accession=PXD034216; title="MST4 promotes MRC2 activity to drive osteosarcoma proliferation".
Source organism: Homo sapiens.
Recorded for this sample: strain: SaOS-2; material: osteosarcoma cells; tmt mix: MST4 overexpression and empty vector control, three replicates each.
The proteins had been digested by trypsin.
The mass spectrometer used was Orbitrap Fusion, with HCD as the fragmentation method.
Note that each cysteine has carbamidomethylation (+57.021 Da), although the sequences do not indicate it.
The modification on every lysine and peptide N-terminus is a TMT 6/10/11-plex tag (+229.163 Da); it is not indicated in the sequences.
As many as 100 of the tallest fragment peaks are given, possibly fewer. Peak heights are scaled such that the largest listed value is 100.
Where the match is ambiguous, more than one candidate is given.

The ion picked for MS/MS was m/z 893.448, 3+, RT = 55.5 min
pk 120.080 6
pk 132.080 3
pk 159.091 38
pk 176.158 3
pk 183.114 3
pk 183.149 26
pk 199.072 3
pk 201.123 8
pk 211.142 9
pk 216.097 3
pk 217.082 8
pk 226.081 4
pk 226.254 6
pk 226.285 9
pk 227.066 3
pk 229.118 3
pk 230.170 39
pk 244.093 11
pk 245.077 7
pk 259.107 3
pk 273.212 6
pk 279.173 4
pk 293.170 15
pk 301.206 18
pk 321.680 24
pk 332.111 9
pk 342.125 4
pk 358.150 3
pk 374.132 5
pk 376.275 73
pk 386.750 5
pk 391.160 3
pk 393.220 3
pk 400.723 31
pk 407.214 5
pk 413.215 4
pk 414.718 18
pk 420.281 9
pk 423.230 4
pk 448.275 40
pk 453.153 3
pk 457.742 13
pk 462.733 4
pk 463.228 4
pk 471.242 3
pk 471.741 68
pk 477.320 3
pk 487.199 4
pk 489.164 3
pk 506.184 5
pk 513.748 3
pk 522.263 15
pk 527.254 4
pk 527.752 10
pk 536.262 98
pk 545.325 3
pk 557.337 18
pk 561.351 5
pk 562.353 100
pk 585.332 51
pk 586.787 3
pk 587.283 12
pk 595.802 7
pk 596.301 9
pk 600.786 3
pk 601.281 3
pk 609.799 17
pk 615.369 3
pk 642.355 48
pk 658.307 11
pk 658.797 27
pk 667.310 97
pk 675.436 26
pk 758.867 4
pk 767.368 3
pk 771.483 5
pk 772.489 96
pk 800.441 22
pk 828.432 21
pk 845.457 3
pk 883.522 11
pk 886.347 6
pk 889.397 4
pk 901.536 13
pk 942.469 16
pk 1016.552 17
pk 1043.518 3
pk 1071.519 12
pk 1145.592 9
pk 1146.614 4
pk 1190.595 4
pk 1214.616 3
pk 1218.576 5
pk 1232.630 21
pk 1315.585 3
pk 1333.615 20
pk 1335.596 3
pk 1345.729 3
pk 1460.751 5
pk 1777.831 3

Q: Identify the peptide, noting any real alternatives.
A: AFHGWNEFDISEDEPLWK 0.99

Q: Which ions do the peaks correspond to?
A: 120.080 [imm. F], 159.091 [imm. W], 183.114 [int IS-18], 183.149 [int PL-28], 199.072 [int SE-18], 201.123 [int IS], 211.142 [int PL], 216.097 [int NE-28], 217.082 [int SE], 226.081 [int NE-18], 227.066 [int ED-18], 229.118 [int DI], 230.170 [cleaved tag], 244.093 [int NE], 245.077 [int ED], 273.212 [a1], 293.170 [b3^2], 301.206 [b1], 321.680 [b4^2], 358.150 [int GWN], 376.275 [y1], 386.750 [y4^2], 391.160 [int NEF], 414.718 [b5^2], 420.281 [a2], 448.275 [b2], 462.733 [b6-18^2], 463.228 [b6-17^2], 471.741 [b6^2], 506.184 [int NEFD], 527.254 [b7-18^2], 527.752 [b7-17^2], 536.262 [b7^2], 545.325 [y2-17], 557.337 [a3], 562.353 [y2], 585.332 [b3], 600.786 [b8-18^2], 601.281 [b8-17^2], 609.799 [b8^2], 642.355 [b4], 658.307 [b9-18^2], 658.797 [b9-17^2], 667.310 [b9^2], 675.436 [y3], 767.368 [b11^2], 772.489 [y4], 800.441 [a5], 828.432 [b5], 883.522 [y5-18], 889.397 [b13^2], 901.536 [y5], 942.469 [b6], 1016.552 [y6], 1043.518 [a7], 1071.519 [b7], 1145.592 [y7], 1190.595 [a8], 1214.616 [y8-18], 1218.576 [b8], 1232.630 [y8], 1315.585 [b9-18], 1333.615 [b9], 1345.729 [y9], 1460.751 [y10]

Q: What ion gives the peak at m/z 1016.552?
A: m/z 1016.552 is identified as y6, representing the last 6 residues (DEPLWK), charge 1+.